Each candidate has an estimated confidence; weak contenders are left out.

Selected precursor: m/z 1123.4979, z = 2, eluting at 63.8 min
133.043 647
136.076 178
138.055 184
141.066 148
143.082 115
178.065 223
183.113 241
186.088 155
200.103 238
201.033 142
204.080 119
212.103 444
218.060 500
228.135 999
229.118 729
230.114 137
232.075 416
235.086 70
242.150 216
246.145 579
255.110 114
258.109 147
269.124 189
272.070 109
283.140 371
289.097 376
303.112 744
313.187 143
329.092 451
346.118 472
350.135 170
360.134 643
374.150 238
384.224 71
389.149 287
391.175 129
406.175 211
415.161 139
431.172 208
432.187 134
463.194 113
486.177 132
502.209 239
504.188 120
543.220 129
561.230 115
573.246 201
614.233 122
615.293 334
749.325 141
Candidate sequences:
  AAC[Carbamidomethyl]AQLSDFLQEYGTQGC[Carbamidomethyl]QV [fairly confident]
Mods: carbamidomethylation on C3 and carbamidomethylation on C18 | Formula: C94H144N26O34S2 | Calculated mass: 2244.9780 Da | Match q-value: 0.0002 | Species: Equus caballus | Neutral mass: 2244.981 Da | Order not shown by the fragments: S7-Y13, G14-Q16, Q19-V20
Labelled peaks: y2-H2O (228.135); b3 (303.112); y2-NH3 (229.118); immonium C(cam) (133.043); int(C[Carbamidomethyl]AQ) (360.134); y2 (246.145); int(QGC[Carbamidomethyl]) (346.118); b6 (615.293); y3-NH3 (389.149); b5 (502.209); b4 (374.150); y3 (406.175); int(AC[Carbamidomethyl]AQ) (431.172); immonium Y (136.076); int(SDF) (350.135); int(AQL) (313.187); y7 (749.325); b2 (143.082); y4 (463.194)

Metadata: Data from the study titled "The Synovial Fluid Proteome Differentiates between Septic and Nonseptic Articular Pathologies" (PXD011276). Material from Equus caballus was analysed. The study profiles the equine synovial fluid proteome to find protein markers that separate septic from non-septic joint disease, and osteoarthritis from osteochondrosis. Synovial fluid from clinically diagnosed horses and from healthy abattoir joints was compared by label-free quantitative proteomics. The runs here cover the healthy, osteoarthritis and osteochondrosis groups. Sample details: material: synovial fluid; health: healthy; collection: post mortem, abattoir; extract: ProteoMiner low-abundance protein enrichment, on-bead tryptic digest. Enzyme used for proteolysis: trypsin. The mass spectrometer used for acquisition was Q Exactive.